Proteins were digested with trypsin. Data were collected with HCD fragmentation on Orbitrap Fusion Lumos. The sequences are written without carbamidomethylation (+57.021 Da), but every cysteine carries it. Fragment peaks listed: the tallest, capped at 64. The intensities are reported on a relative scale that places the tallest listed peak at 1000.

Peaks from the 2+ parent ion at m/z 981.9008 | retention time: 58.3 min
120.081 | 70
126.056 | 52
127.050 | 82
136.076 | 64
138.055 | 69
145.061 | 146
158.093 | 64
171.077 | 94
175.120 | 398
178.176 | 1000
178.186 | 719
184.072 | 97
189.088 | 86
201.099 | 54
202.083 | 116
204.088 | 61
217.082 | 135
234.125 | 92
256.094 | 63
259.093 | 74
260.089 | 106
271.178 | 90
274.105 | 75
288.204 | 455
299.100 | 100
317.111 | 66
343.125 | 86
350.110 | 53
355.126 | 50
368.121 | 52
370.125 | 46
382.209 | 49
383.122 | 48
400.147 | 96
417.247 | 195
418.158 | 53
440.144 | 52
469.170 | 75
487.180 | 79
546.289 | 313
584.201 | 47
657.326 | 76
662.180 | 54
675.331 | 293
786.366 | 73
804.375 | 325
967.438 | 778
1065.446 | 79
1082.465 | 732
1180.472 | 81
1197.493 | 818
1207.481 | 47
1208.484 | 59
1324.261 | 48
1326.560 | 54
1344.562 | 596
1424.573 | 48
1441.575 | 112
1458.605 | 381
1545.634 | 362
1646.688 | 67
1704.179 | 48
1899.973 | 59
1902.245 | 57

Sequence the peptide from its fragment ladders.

With m/z 981.9008 and charge 2+, the precursor has a neutral mass of 1961.787 Da.

y ions read from the C-terminal end; the starting point is water plus a proton (19.018):
y1 175.120: +156.102 = R
y2 288.204: +113.084 = L/I
y3 417.247: +129.043 = E
y4 546.289: +129.042 = E
y5 675.331: +129.042 = E
y6 804.375: +129.044 = E
y7 967.438: +163.063 = Y
y8 1082.465: +115.027 = D
y9 1197.493: +115.028 = D
y10 1344.562: +147.069 = F
y11 1458.605: +114.043 = N
y12 1545.634: +87.029 = S
y13 1646.688: +101.054 = T
From the last y ion up to MH+: 316.11 = unidentified residues

We read the b series from the N-terminus, starting from a proton (1.007):
b2 145.061: +144.054 = tentatively G + S, order unknown
b3 202.083: +57.022 = G
b4 317.111: +115.028 = D
b5 418.158: +101.047 = T

These steps get as far as [144.054 Da]GDTSNFDDYEEEELR, leaving the gaps open. Each L may be isoleucine.

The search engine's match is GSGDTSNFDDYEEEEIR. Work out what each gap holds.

144.054 Da is GS, whose residues add up to 144.053.
Its calculated mass is 1961.776 Da, and the precursor gives 1961.787.

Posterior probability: 99%
Fragment ions:
175.120 y1
288.204 y2
417.247 y3
546.289 y4
675.331 y5
804.375 y6
967.438 y7
1082.465 y8
1197.493 y9
1344.562 y10
1458.605 y11
1545.634 y12
1646.688 y13
145.061 b2
202.083 b3
317.111 b4
418.158 b5
158.093 y1-NH3
271.178 y2-NH3
657.326 y5-H2O
786.366 y6-H2O
1065.446 y8-NH3
1180.472 y9-NH3
1326.560 y10-H2O
1441.575 y11-NH3
127.050 b2-H2O
184.072 b3-H2O
299.100 b4-H2O
400.147 b5-H2O
487.180 b6-H2O
171.077 int. TS-H2O
189.088 int. TS
217.082 int. DT
256.094 int. GDT-H2O
259.093 int. EE
260.089 int. SGD
274.105 int. GDT
120.081 immonium F
136.076 immonium Y